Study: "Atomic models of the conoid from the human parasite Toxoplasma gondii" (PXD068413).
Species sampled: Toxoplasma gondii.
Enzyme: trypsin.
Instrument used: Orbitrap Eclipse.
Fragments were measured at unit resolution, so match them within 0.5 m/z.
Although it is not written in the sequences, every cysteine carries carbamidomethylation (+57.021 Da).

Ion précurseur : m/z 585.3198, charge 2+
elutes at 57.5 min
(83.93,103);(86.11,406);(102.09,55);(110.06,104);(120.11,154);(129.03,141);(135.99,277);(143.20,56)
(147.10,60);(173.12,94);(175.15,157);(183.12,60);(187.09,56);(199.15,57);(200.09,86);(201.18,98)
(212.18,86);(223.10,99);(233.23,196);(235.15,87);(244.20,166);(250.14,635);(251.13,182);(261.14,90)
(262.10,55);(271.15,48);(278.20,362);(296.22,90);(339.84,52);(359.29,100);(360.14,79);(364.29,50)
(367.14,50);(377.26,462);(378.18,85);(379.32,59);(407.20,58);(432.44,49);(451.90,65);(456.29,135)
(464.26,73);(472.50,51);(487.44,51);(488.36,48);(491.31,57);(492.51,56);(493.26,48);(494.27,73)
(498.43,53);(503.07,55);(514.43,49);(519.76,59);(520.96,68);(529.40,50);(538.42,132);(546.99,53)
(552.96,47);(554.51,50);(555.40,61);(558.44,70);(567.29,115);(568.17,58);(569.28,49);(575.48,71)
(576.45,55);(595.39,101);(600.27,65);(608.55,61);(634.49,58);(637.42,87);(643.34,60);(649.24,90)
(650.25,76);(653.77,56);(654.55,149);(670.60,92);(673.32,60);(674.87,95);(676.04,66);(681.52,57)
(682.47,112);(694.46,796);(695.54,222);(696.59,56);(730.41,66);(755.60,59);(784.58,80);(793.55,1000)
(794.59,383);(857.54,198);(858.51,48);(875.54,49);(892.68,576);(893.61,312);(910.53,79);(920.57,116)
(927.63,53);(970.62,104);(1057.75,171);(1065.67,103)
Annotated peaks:
| m/z | ion |
|---|---|
| 175.15 | y1 +R |
| 538.42 | y4 +SYL |
| 637.42 | y5 +V |
| 694.46 | y6 +G |
| 793.55 | y7 +V |
| 892.68 | y8 +V |
| 278.20 | b2 +NY |
| 377.26 | b3 +V |
| 875.54 | y8-NH3 |
| 261.14 | b2-NH3 |
| 359.29 | b3-H2O |
| 250.14 | a2 |
| 86.11 | imm L/I |
| 378.18 | b3 isotope |
| 695.54 | y6 isotope |
| 794.59 | y7 isotope |
| 893.61 | y8 isotope |
Candidates:
1. NYVVGVSYLR	very high, 99%
Modifications: none | Theoretical neutral mass: 1168.6241 Da | Matched intensity: 46% | Bonds covered: 6 of 9 | Protein: Uncharacterized protein (TGME49_281650, S8F3L8) | Measured neutral mass: 1168.625 Da